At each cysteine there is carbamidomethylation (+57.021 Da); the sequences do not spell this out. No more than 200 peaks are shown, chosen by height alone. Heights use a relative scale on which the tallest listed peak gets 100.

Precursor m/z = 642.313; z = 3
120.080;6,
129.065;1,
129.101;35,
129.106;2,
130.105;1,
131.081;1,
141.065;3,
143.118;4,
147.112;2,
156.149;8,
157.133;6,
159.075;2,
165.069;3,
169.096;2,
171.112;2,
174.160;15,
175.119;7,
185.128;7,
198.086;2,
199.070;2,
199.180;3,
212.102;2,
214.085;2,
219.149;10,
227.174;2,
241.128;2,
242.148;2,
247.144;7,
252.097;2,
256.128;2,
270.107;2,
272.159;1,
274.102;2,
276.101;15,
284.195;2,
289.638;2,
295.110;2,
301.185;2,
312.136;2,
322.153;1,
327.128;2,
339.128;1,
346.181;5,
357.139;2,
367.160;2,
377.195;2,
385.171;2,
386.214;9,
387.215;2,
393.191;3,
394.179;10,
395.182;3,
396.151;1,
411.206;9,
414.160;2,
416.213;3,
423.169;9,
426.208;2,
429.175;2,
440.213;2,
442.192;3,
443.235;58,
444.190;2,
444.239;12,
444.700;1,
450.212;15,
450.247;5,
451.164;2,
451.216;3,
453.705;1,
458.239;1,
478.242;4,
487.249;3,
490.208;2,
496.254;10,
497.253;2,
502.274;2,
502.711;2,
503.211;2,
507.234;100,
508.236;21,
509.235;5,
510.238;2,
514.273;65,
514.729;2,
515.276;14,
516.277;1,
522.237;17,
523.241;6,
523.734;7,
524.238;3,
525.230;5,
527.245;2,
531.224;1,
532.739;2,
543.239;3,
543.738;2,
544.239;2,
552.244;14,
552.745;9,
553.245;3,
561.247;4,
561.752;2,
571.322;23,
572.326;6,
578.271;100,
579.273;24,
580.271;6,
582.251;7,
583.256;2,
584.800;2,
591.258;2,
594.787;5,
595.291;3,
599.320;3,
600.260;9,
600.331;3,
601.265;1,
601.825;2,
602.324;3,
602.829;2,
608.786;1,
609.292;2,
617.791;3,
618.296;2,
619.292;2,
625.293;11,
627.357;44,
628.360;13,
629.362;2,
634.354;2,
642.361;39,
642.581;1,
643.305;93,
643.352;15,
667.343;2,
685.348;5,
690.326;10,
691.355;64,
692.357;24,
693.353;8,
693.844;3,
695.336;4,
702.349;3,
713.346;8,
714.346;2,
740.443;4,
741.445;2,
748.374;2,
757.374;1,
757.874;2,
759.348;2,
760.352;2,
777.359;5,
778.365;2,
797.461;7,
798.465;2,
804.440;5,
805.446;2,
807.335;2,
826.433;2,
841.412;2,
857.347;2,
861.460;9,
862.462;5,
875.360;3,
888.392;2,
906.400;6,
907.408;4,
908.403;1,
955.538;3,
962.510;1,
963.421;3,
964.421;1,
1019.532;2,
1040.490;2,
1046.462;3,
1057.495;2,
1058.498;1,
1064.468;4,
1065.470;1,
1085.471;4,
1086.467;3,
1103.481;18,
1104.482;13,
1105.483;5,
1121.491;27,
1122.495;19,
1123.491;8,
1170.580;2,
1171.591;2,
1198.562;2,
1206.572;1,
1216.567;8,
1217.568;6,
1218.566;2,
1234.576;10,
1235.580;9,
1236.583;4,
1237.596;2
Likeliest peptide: VFM[+15.9949]QPASEGTGIIAGGAM[+15.9949]R (confident)
PTMs: oxidation on M3 and oxidation on M18; Formula: C81H133N23O27S2; Share of listed intensity explained: 66%; Cleavages seen: 17 of 18; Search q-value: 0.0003
Annotation: 120.080 immonium F, 129.065 int(AG), 131.081 int(AS-CO), 141.065 int(AS-H2O), 143.118 int(GI-CO), 157.133 int(IA-CO), 159.075 int(AS), 169.096 int(PA), 171.112 int(GI), 175.119 y_1, 185.128 int(IA), 199.180 int(II-CO), 219.149 a_2, 227.174 int(II), 242.148 int(IAG), 247.144 b_2, 256.128 int(PAS), 272.159 int(TGI), 274.102 int(SEG), 276.101 int(M[+15.9949]Q), 284.195 int(GII), 289.638 y_6++, 295.110 int(FM[+15.9949]), 322.153 y_2, 346.181 y_7++, 385.171 int(PASE), 386.214 y_4-CH4SO, 387.215 y_4-CH4SO M+1, 393.191 y_3, 394.179 b_3, 395.182 b_3 M+1, 423.169 int(FM[+15.9949]Q), 442.192 int(PASEG), 443.235 y_5-CH4SO, 444.190 int(M[+15.9949]QPA), 444.239 y_5-CH4SO M+1, 450.212 y_4, 451.216 y_4 M+1, 458.239 b_4-CH4SO, 490.208 y_5-NH3, 507.234 y_5, 508.236 y_5 M+1, 509.235 y_5 M+2, 510.238 y_5 M+3, 514.273 y_6-CH4SO, 515.276 y_6-CH4SO M+1, 516.277 y_6-CH4SO M+2, 522.237 b_4, 523.241 b_4 M+1, 543.239 int(PASEGT), 544.239 int(PASEGT) M+1, 561.247 y_6-NH3, 578.271 y_6, 579.273 y_6 M+1, 580.271 y_6 M+2, 609.292 y_18+++, 627.357 y_7-CH4SO, 628.360 y_7-CH4SO M+1, 629.362 y_7-CH4SO M+2, 690.326 b_6, 691.355 y_7, 692.357 y_7 M+1, 702.349 y_15++, 740.443 y_8-CH4SO, 741.445 y_8-CH4SO M+1, 757.374 y_16-H2O++, 757.874 y_16-H2O++ M+1, 759.348 b_7-H2O, 760.352 b_7-H2O M+1, 777.359 b_7, 778.365 b_7 M+1, 797.461 y_9-CH4SO, 798.465 y_9-CH4SO M+1, 804.440 y_8, 805.446 y_8 M+1, 861.460 y_9, 862.462 y_9 M+1, 888.392 b_8-H2O, 906.400 b_8, 907.408 b_8 M+1, 908.403 b_8 M+2, 962.510 y_10, 963.421 b_9, 964.421 b_9 M+1, 1019.532 y_11, 1046.462 b_10-H2O, 1057.495 b_11-CH4SO, 1058.498 b_11-CH4SO M+1, 1064.468 b_10, 1065.470 b_10 M+1, 1103.481 b_11-H2O, 1104.482 b_11-H2O M+1, 1105.483 b_11-H2O M+2, 1121.491 b_11, 1122.495 b_11 M+1, 1123.491 b_11 M+2, 1170.580 b_12-CH4SO, 1216.567 b_12-H2O, 1217.568 b_12-H2O M+1, 1218.566 b_12-H2O M+2, 1234.576 b_12, 1235.580 b_12 M+1, 1236.583 b_12 M+2, 1237.596 b_12 M+3

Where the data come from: Digestion enzyme: trypsin. Measurements were performed with Q Exactive HF as the instrument.